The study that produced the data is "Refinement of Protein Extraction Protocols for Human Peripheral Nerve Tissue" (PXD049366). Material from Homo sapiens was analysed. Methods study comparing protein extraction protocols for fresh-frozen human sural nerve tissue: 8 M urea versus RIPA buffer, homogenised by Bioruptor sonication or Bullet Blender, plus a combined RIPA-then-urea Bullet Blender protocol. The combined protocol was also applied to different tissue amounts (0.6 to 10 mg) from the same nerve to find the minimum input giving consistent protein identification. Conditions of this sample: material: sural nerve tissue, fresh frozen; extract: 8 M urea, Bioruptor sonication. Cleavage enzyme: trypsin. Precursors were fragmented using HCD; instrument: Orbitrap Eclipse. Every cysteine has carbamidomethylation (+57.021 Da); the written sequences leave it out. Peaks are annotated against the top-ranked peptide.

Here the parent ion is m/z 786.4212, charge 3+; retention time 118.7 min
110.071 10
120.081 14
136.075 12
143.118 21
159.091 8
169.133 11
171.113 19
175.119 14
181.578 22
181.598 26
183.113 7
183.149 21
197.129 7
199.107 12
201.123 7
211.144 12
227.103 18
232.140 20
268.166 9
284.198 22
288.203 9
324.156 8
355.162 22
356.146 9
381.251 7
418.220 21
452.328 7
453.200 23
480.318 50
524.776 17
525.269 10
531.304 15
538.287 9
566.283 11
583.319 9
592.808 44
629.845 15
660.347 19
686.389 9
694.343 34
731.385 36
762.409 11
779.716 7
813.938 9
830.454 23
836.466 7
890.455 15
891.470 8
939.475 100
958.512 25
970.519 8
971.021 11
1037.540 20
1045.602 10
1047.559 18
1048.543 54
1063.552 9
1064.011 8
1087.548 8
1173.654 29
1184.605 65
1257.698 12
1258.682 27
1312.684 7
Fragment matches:
- y1 +R, 175.119
- y2 +G, 232.140
- y3 +W, 418.220
- y4 +L, 531.304
- y5 +E, 660.347
- y6 +A, 731.385
- y7 +V, 830.454
- y8 +Q, 958.512
- y9 +E, 1087.548
- y10 +P, 1184.605
- y10++, 592.808
- y16++, 939.475
- y18++ +PV, 1037.540
- b2 +AV, 171.113
- b3 +L, 284.198
- b4 +P, 381.251
- b5 +V, 480.318
- b10, 1045.602
- b11 +Q, 1173.654
- a2, 143.118
- PV-CO internal, 169.133
- LP-CO internal, 183.149
- PV internal, 197.129
- PE-CO internal, 199.107
- LP internal, 211.144
- PE internal, 227.103
- PPE internal, 324.156
- QPE internal, 355.162
- PEE internal, 356.146
- PPEE internal, 453.200
- PEQVA internal, 525.269
- PPEEL internal, 566.283
- PPEELQ internal, 694.343
- Imm-W, 159.091
Candidate: AVLPVPPEELQPEQVAELWGR
Confidence: 99%
Other contenders: none in contention
Modified residues: none; Molecular formula: C108H169N27O32; Theoretical neutral mass: 2356.2427 Da; Matched intensity: 66%; Bonds covered: 15 of 20; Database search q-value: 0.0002; Protein match: Epidermal growth factor-like protein 8 (EGFL8, Q99944); Position in protein: 238-258; Species: Homo sapiens; Measured neutral mass: 2356.242 Da; Stretches of unproven order: A1-V2, P6-L10